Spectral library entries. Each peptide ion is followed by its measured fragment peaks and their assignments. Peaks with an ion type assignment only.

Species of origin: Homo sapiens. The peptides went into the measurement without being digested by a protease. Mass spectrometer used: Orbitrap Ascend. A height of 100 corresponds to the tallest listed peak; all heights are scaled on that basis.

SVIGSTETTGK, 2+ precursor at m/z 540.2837
  129.102 ... 6 (y1-H2O)
  130.086 ... 3 (y1-NH3)
  147.113 ... 3 (y1)
  159.113 ... 59 (a2)
  187.108 ... 15 (b2)
  204.134 ... 2 (y2)
  258.145 ... 1 (internal-IGS)
  300.193 ... 2 (b3)
  305.183 ... 3 (y3)
  353.178 ... 1 (y7-H2O^2+)
  406.231 ... 4 (y4)
  535.276 ... 3 (y5)
  636.321 ... 6 (y6)
  723.352 ... 20 (y7)
  762.364 ... 4 (y8-H2O)
  780.374 ... 86 (y8)
  875.449 ... 16 (y9-H2O)
  893.459 ... 100 (y9)
How sure: almost certain, 99%

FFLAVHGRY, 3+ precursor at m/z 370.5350
  110.071 ... 6 (immonium H)
  120.081 ... 100 (immonium F)
  267.151 ... 11 (a2)
  316.169 ... 8 (y5^2+)
  332.198 ... 3 (internal-FLA)
  395.204 ... 14 (y3)
  515.238 ... 3 (y4-NH3)
  532.263 ... 59 (y4)
  631.333 ... 19 (y5)
  702.370 ... 51 (y6)
  815.454 ... 11 (y7)
How sure: almost certain, 99%

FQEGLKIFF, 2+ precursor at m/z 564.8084
  120.081 ... 100 (immonium F)
  166.086 ... 5 (y1)
  259.108 ... 4 (b2-NH3)
  276.134 ... 7 (b2)
  313.155 ... 3 (y2)
  387.167 ... 4 (b3-H2O)
  554.335 ... 3 (y4)
  724.439 ... 3 (y6)
  816.461 ... 4 (b7)
  835.467 ... 5 (y7-H2O)
  853.487 ... 7 (y7)
  963.532 ... 5 (b8)
How sure: almost certain, 99%

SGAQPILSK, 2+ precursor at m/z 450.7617
  117.066 ... 8 (a2)
  129.102 ... 7 (y1-H2O)
  130.087 ... 5 (y1-NH3)
  145.061 ... 15 (b2)
  147.113 ... 5 (y1)
  183.149 ... 9 (internal-PI-CO)
  198.087 ... 2 (b3-H2O)
  200.103 ... 11 (internal-AQ)
  201.124 ... 2 (internal-LS)
  211.144 ... 6 (internal-PI)
  216.098 ... 16 (b3)
  216.134 ... 3 (y2-H2O)
  227.175 ... 3 (internal-IL)
  234.145 ... 14 (y2)
  279.187 ... 2 (y5^2+)
  316.162 ... 2 (a4)
  324.227 ... 7 (internal-PIL)
  344.157 ... 6 (b4)
  347.229 ... 19 (y3)
  411.261 ... 3 (internal-PILS)
  460.312 ... 4 (y4)
  539.357 ... 3 (y5-H2O)
  557.366 ... 100 (y5)
  667.417 ... 23 (y6-H2O)
  668.398 ... 29 (y6-NH3)
  685.423 ... 6 (y6)
  756.460 ... 12 (y7)
  796.457 ... 3 (y8-NH3)
  813.483 ... 9 (y8)
How sure: almost certain, 99%

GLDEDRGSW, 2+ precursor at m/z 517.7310
  143.118 ... 32 (a2)
  159.092 ... 7 (immonium W)
  205.098 ... 13 (y1)
  620.275 ... 15 (y5)
  749.324 ... 16 (y6)
  830.367 ... 6 (b8)
  864.349 ... 100 (y7)
How sure: almost certain, 99%